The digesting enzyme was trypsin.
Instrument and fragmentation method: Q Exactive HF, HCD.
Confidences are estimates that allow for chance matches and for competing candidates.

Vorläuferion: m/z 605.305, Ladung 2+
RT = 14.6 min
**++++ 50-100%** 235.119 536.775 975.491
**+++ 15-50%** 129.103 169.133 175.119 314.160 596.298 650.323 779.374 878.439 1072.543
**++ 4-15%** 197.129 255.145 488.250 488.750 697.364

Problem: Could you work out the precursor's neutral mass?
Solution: Result 1208.595 Da; calc: (m/z − 1.00728) × 2.

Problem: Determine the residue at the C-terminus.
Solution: R (arginine).

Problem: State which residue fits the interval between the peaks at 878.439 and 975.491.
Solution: The interval measures 97.052 and matches proline (P), residue mass 97.053.

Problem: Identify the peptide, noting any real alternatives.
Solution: HPPVEGSYAPR (prob. 99%)

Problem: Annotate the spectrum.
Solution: y1 at 175.119, y6 at 650.323, y7 at 779.374, y8 at 878.439, y9 at 975.491, y9^2 at 488.250, y10 at 1072.543, y10^2 at 536.775, b2 at 235.119, y2-17 at 255.145, b3-18 at 314.160, precursor-18^2 at 596.298, int(PV-28) at 169.133, int(PV) at 197.129, y9^2 13C at 488.750

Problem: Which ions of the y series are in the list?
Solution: y1, y6, y7, y8, y9 and y10.

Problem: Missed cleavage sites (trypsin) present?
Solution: No missed cleavages.

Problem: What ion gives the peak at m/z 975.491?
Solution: m/z 975.491 is y9: the last 9 residues (PVEGSYAPR), charge 1+.

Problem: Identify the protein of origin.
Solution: Staphylococcal nuclease domain-containing protein 1 (Snd1, Q78PY7), residues 721 to 731.